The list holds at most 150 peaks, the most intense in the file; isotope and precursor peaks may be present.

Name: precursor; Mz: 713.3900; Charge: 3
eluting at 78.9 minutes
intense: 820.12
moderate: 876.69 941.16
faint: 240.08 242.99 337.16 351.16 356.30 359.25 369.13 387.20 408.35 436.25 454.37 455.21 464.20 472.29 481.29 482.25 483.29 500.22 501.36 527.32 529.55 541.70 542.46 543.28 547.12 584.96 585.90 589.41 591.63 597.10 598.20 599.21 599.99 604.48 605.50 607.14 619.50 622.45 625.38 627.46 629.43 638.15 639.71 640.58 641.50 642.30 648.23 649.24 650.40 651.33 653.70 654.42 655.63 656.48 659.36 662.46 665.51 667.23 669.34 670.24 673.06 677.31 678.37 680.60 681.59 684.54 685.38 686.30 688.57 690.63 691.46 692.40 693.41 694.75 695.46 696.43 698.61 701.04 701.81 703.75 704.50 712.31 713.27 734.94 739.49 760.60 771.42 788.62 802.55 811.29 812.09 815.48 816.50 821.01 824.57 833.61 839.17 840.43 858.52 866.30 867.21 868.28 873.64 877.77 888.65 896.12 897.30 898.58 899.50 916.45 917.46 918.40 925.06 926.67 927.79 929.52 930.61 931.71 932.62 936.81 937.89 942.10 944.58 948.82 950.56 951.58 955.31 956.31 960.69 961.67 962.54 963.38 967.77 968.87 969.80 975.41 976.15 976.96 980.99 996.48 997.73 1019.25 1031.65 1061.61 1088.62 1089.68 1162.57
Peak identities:
y7+: 815.48
y14++: 820.12
y15++: 876.69
y16++: 941.16
y17++: 997.73
y17+++: 665.51
b4+: 387.20
b5+: 500.22
b12++: 662.46
b5-H2O+: 482.25
b9-H2O+: 950.56
b5-H2O+ iso1: 483.29
b5+ iso1: 501.36
y7+ iso1: 816.50
b9-H2O+ iso1: 951.58
Sequences that fit:
* GSIEIPEIEKLNPVEITEK (high, 99%)
Modifications: none | Theoretical neutral mass: 2137.1518 Da | Precursor error: -1.7 ppm | Matched intensity: 54% | Backbone bonds with an ion: 5 of 18 | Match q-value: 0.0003 | Protein match: Protein translocase subunit SecA 1 (secA1, Q18CN0) | Neutral mass: 2137.148 Da

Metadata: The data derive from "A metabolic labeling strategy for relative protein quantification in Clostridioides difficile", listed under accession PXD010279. Sample: Clostridioides difficile 630. Sample details: strain: 630Δerm; material: cells; extract: cytosolic protein fraction; medium: brain heart infusion (BHI) complex medium; time: late exponential phase; internal standard: 15N-labelled cells grown on 15N-CDCM. Protein digestion was performed with trypsin. MS2 spectra: CID, acquired on LTQ Orbitrap Velos. Fragments were measured at unit resolution, so match them within 0.5 m/z.